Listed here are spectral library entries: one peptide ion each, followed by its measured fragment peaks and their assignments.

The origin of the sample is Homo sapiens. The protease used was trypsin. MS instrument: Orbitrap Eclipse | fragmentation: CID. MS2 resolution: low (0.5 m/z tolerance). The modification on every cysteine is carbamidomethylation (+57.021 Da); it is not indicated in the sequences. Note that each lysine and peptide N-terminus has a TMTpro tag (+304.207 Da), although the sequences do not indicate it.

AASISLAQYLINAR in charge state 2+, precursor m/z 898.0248
(376.2 36) [b1] (447.3 22) [b2] (451.4 15)
(534.3 28) [b3] (605.6 24) (629.5 17) [b4-18]
(647.5 29) [b4] (648.4 15) [b4+i] (716.4 16) [b5-18]
(734.5 31) [b5] (738.4 15) (749.5 27) [y6]
(825.6 20) (829.6 26) [b6-18] (837.6 19)
(846.5 16) (847.5 27) [b6] (848.7 20)
(861.5 23) (862.8 18) (866.6 18)
(870.5 55) (877.5 70) [y7] (878.6 26) [y7+i]
(880.7 30) (882.6 16) (889.3 33) [p-18^2]
(918.6 24) [b7] (919.6 18) (948.6 42) [y8]
(949.5 32) [y8+i] (959.7 15) (968.7 20)
(1029.4 14) (1046.7 33) [b8] (1047.6 18) [b8+i]
(1057.6 17) (1058.6 17) (1061.6 16) [y9]
(1062.6 23) (1100.8 26) (1122.7 24)
(1148.7 63) [y10] (1149.7 57) [y10+i] (1209.7 18) [b9]
(1261.7 27) [y11] (1262.7 23) [y11+i] (1322.8 18) [b10]
(1323.8 15) [b10+i] (1348.8 42) [y12] (1349.8 42) [y12+i]
(1419.8 50) [y13] (1420.9 71) (1491.9 20)
(1565.9 20) (1566.9 20) (1634.9 46)
(1636.0 62) (1636.9 39) (1637.9 52)
(1639.0 80) (1640.0 93) (1641.0 100)
(1642.0 66)
Certainty: high, 99%

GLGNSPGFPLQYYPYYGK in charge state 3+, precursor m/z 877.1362
(451.3 6) [y1] (466.2 23) [y5^2] (508.3 20) [y2]
(547.8 12) [y6^2] (665.3 6) (670.3 4)
(671.4 14) [y3] (686.6 8) (687.3 18) [b11^2]
(688.3 9) (722.0 9) (733.5 13) [b5]
(760.0 6) (768.5 88) [b12^2] (769.4 7)
(776.1 6) (798.5 28) [y10^2] (804.4 5)
(825.3 10) (827.6 13) (829.5 13)
(830.3 6) (833.4 7) (834.5 7) [y4]
(835.3 4) (836.0 8) (839.4 20)
(840.5 8) (841.6 8) (843.4 5)
(850.1 69) [b13^2] (851.1 9) (856.5 6)
(859.6 10) [a7] (860.6 8) (930.5 9)
(931.5 79) [y5] (932.6 23) [y5+i] (933.5 7)
(939.3 11) (940.1 100) (949.2 12) [y13^2]
(980.1 6) [b15^2] (991.5 5) (992.6 4)
(1020.7 6) (1024.7 5) (1034.5 57) [b8]
(1035.4 14) [b8+i] (1061.4 11) [b16^2] (1062.1 13)
(1072.0 67) (1072.7 24) (1089.9 5) [b17^2]
(1094.5 18) [y6] (1095.6 6) [y6+i] (1105.9 57)
(1106.8 8) (1124.8 37) (1125.6 8)
(1257.7 5) [y7] (1535.9 5) [b12] (1698.9 14) [b13]
(1699.8 9) [b13+i]
Certainty: high, 99%